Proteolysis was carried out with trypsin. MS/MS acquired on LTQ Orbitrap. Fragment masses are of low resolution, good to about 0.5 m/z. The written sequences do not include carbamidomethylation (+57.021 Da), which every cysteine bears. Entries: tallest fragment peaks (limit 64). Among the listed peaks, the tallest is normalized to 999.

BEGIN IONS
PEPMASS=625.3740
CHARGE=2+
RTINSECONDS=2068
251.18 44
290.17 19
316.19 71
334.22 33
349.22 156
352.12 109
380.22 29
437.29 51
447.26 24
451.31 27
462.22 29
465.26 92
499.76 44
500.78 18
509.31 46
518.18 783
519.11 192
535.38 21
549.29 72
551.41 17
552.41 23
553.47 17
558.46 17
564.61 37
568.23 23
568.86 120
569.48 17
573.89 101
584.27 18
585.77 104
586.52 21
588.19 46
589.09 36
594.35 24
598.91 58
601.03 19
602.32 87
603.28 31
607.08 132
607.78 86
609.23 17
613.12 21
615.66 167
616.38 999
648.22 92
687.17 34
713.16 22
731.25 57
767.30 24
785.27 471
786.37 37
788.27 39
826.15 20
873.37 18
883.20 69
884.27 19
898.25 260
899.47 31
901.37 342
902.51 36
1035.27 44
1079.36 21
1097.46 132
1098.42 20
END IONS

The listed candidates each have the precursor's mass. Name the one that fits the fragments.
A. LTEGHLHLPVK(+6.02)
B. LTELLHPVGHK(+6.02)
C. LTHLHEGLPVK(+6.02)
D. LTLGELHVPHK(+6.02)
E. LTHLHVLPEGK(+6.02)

C = LTHLHEGLPVK(+6.02). b and y ions with a match: 12 for A, 6 for B, 19 for C, 7 for D and 11 for E.

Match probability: 0.99
Matched peaks: b3-H2O at 334.22; y3 at 349.22; b3 at 352.12; a4 at 437.29; b4-H2O at 447.26; y4 at 462.22; b4 at 465.26; y9++ at 518.18; y10++ at 568.86; b5 at 602.32; b5 iso1 at 603.28; precursor-H2O++ at 616.38; y6 at 648.22; b6-H2O at 713.16; b6 at 731.25; y7-H2O at 767.30; y7 at 785.27; y7 iso1 at 786.37; b7 at 788.27; y8 at 898.25; b8 at 901.37; b8 iso1 at 902.51; b10-H2O at 1079.36; b10 at 1097.46; b10 iso1 at 1098.42